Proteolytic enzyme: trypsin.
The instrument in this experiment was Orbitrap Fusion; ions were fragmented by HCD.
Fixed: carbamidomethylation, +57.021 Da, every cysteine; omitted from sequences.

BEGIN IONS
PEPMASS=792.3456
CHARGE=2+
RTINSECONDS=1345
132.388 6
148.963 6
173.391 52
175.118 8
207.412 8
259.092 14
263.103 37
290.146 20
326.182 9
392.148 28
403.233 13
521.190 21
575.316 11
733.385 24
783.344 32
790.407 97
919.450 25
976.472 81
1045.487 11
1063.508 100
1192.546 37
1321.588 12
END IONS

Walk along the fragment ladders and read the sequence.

The precursor m/z of 792.3456 at charge 2+ translates to a neutral mass of 1582.677 Da.

y ladder, read from the C-terminal end, beginning with water plus a proton (19.018):
y1 175.118: +156.100 = R
y2 290.146: +115.028 = D
y3 403.233: +113.087 = L/I
y5 575.316: +172.083 = a gap that could be A + T
y7 733.385: +158.069 = a gap that could be A + S, or G + T
y8 790.407: +57.022 = G
y9 919.450: +129.043 = E
y10 976.472: +57.022 = G
y11 1063.508: +87.036 = S
y12 1192.546: +129.038 = E
y13 1321.588: +129.042 = E
From: last y ion; to: whole peptide (MH+); difference: 262.10 = a gap that could be D + F, or M + M

Beginning at a proton (1.007), read the b ions from the N-terminus:
b2 263.103: +262.096 = a gap that could be D + F, or M + M
b3 392.148: +129.045 = E
b4 521.190: +129.042 = E

Together the steps give <262.096>EESGEG<158.069><172.083>LDR, with each open stretch written as its mass. Any L could be I.

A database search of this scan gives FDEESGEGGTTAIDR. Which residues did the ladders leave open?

262.096: FD, 262.095 by calculation
158.069: GT, 158.069 by calculation
172.083: TA, 172.085 by calculation
The peptide's calculated mass is 1582.675 Da.

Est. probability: 99%
Fragment ions:
y11: 1063.51
y8: 790.41
y10: 976.47
b2: 263.10
y12: 1192.55
prec-H2O 2+: 783.34
b3: 392.15
y9: 919.45
y7: 733.39
b4: 521.19
y2: 290.15
int EE: 259.09
y3: 403.23
y13: 1321.59
y5: 575.32
y11-H2O: 1045.49
y1: 175.12